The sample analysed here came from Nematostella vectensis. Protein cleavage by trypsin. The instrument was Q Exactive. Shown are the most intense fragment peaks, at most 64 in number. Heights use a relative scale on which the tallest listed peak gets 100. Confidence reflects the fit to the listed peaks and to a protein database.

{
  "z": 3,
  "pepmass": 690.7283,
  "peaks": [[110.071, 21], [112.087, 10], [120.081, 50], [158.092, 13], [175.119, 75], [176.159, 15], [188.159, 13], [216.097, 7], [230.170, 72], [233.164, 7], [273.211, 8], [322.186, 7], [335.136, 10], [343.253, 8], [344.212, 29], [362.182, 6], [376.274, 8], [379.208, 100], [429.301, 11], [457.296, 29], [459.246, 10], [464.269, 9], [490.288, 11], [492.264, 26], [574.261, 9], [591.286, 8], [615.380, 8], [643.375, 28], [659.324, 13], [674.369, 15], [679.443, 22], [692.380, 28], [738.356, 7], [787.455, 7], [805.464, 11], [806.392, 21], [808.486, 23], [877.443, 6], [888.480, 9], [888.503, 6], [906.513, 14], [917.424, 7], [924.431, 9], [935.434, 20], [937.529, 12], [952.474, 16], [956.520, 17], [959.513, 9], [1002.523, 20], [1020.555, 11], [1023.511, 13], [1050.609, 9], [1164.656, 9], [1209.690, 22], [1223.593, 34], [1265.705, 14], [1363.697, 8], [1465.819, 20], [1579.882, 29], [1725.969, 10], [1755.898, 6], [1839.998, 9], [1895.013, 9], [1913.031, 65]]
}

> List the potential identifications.
1) (+229.16)-DFISITNIEEFK(+229.16)R - 99%

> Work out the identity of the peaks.
175.119 = y1, 679.443 = y3, 808.486 = y4, 937.529 = y5, 1050.609 = y6, 1164.656 = y7, 1265.705 = y8, 1465.819 = y10, 1725.969 = y12, 492.264 = b2, 692.380 = b4, 805.464 = b5, 906.513 = b6, 1020.555 = b7, 158.092 = y1-NH3, 674.369 = b4-H2O, 787.455 = b5-H2O, 888.503 = b6-H2O, 464.269 = a2, 112.087 = immonium R-NH3, 120.081 = immonium F, 230.170 = intact tag

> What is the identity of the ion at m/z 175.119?
Peak m/z 175.119 -> y1: the last residue (R), charge 1+.

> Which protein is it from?
Nardilysin (NEMVEDRAFT_v1g194611, A7SXQ6), residues 932 to 944.

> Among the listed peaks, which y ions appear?
y1, y3, y4, y5, y6, y7, y8, y10 and y12.

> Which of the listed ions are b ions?
b2, b4, b5, b6 and b7.